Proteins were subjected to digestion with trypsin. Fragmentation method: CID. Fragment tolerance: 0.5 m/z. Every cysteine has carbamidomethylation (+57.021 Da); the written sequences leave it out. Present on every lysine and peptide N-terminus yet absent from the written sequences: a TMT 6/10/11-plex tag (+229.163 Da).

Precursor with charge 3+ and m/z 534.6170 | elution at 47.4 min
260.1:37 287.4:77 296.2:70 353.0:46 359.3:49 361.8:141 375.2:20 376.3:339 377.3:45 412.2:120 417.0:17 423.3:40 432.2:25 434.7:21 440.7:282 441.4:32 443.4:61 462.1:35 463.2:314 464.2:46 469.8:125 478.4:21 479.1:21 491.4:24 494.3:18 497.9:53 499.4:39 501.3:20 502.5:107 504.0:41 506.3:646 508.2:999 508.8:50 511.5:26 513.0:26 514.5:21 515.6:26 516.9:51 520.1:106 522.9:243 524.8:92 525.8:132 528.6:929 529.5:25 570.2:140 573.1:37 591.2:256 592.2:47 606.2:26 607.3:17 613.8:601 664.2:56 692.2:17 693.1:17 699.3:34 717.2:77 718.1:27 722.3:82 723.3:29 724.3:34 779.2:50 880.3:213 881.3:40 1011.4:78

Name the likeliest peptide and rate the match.
SGSANAYMQSK [0.99]

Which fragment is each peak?
mz,ion
376.3,y1
463.2,y2
591.2,y3
722.3,y4
361.8,y4^2
717.2,b6
880.3,b7
440.7,b7^2
1011.4,b8
506.3,b8^2
570.2,b9^2
613.8,b10^2
469.8,y6-H2O^2
699.3,b6-H2O
528.6,parent-H2O^3
377.3,y1 13C
464.2,y2 13C
592.2,y3 13C
718.1,b6 13C
723.3,y4 13C
881.3,b7 13C